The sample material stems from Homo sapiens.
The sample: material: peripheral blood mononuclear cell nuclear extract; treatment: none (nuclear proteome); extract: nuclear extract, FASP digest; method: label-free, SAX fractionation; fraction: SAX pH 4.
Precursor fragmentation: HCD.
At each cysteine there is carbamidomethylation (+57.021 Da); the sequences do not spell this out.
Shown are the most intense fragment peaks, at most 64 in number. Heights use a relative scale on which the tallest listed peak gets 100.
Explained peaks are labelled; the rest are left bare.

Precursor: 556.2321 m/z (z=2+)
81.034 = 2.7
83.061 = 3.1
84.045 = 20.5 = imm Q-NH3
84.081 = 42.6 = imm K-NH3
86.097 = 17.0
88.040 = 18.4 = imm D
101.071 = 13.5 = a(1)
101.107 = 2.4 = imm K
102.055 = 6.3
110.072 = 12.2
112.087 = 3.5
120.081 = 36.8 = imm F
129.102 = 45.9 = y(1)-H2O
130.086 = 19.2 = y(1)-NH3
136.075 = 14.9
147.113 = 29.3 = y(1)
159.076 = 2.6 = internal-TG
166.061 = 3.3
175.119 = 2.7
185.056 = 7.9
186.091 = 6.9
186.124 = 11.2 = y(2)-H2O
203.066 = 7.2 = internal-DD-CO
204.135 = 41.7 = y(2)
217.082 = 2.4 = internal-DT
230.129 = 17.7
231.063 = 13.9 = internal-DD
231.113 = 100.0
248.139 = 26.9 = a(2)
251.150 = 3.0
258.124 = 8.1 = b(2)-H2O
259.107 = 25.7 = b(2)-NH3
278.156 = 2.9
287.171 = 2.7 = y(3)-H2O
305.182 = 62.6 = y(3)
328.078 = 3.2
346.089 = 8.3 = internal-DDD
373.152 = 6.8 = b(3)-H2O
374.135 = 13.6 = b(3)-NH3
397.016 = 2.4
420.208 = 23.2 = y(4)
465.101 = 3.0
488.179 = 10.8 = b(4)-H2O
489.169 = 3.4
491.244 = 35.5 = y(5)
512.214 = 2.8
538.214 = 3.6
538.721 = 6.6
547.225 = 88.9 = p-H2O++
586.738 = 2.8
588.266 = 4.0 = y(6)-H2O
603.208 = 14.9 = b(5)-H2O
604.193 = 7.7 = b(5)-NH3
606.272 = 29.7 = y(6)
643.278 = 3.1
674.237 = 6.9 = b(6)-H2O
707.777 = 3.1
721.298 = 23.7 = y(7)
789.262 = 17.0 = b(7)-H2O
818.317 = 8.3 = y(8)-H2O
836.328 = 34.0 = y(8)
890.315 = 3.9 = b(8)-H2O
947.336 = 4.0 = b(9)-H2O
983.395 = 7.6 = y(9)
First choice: QFDDDADTGK
Match confidence: very strong, 99%
Monoisotopic mass: 1110.4465 Da | Precursor mass error: +2.8 ppm | Cleavages seen: 9 of 9 | From protein: Zinc finger HIT domain-containing protein 1 (ZNHIT1, O43257) | Species: Homo sapiens | Neutral mass: 1110.450 Da